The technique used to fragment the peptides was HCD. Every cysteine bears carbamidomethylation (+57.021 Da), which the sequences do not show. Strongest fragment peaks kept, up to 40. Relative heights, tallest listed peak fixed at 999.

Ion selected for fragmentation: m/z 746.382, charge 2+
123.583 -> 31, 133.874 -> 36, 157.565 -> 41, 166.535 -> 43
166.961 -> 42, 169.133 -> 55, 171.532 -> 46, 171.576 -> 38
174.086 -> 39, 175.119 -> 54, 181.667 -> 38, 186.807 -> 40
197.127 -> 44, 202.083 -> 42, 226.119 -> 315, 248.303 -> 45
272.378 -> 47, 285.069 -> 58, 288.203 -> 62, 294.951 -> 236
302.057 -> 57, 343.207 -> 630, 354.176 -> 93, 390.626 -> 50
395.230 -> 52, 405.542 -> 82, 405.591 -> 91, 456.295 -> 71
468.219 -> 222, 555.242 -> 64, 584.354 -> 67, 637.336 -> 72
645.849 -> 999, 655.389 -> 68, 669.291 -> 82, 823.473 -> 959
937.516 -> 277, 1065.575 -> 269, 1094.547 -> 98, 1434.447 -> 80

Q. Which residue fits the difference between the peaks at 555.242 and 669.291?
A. With a residue mass of 114.043, asparagine (N) matches the gap of 114.049.

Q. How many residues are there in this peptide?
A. It contains 14 residues.

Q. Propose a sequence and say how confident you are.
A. NSPQQNPAAQIPAR (confidence 0.99)

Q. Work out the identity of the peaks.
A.
a2 174.086
y1 175.119
b2 202.083
int(PQ) 226.119
y3 343.207
int(PQQ) 354.176
y4 456.295
int(PQQN) 468.219
b5 555.242
y5 584.354
y12-NH3^2+ 637.336
y12^2+ 645.849
y6 655.389
b6 669.291
y8 823.473
y9 937.516
y10 1065.575